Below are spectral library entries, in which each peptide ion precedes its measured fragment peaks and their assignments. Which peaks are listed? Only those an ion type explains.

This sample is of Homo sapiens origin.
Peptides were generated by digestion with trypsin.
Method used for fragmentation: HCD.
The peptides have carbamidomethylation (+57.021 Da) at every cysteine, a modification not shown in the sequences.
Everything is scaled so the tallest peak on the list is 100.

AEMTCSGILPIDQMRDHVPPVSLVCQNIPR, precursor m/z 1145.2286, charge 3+
110.071 (7) Imm-H
201.085 (13) b2
227.175 (3) internal IL
272.170 (7) y2
433.170 (7) b4
690.373 (100) y12(2+)
737.249 (7) b7
787.380 (6) y6
822.346 (5) a8
832.336 (7) b8-18
850.335 (12) b8
886.442 (4) y7
963.420 (9) b9
978.438 (21) b17(2+)
999.524 (3) y8
1019.461 (3) b18-17(2+)
1027.972 (33) b18(2+)
1073.554 (11) y18(2+)
1076.502 (6) b19(2+)
1086.571 (10) y9
1139.224 (3) precursor-18(3+)
1139.548 (6) precursor-17(3+)
1236.141 (38) y21(2+)
1236.633 (72) y21(2+) M+1
1282.685 (9) y11
1283.670 (6) y22-18(2+)
1292.678 (24) y22(2+)
1362.688 (2) y12-17
1377.706 (9) y24(2+)
1379.738 (89) y12
1421.223 (5) y25(2+)
2054.943 (16) b18
Estimated probability: 99%

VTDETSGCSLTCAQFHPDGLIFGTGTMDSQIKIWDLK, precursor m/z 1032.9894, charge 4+
120.080 (17) Imm-F
129.102 (28) y1-18
130.086 (12) y1-17
147.112 (27) y1
173.128 (49) a2
183.112 (14) b2-18
201.122 (58) b2
213.086 (13) internal PD
217.081 (33) internal TD
242.185 (7) y2-18
245.075 (53) internal DE
260.195 (100) y2
298.138 (36) b3-18
305.090 (7) internal SGC
316.148 (40) b3
328.112 (23) internal TDE-18
346.122 (66) internal TDE
375.222 (19) y3
417.195 (25) a4
427.178 (13) b4-18
445.190 (49) b4
447.169 (21) internal TDET
528.226 (23) b5-18
546.238 (26) b5
561.300 (28) y4
565.827 (13) y9(2+)
615.257 (17) b6-18
672.278 (14) b7-18
674.378 (17) y5
802.477 (24) y6
846.922 (13) y15(2+)
850.317 (11) b8
911.461 (13) y16-18(2+)
915.547 (7) y7
920.458 (14) y16(2+)
920.962 (19) y16(2+) M+1
993.476 (13) y26(3+)
1027.177 (27) y27(3+)
1064.853 (13) y28(3+)
1093.873 (31) y29(3+)
1130.663 (22) y9
1136.512 (7) b21-18(2+)
1147.217 (12) y30(3+)
1166.211 (18) y31(3+)
1166.548 (63) y31(3+) M+1
1168.092 (32) y21(2+)
1168.594 (60) y21(2+) M+1
1195.227 (35) y32(3+)
1228.908 (13) y33(3+)
1229.241 (41) y33(3+) M+1
1236.614 (18) y22(2+)
1245.658 (18) y10
1376.693 (12) y11
1540.247 (12) y27(2+)
Estimated probability: 99%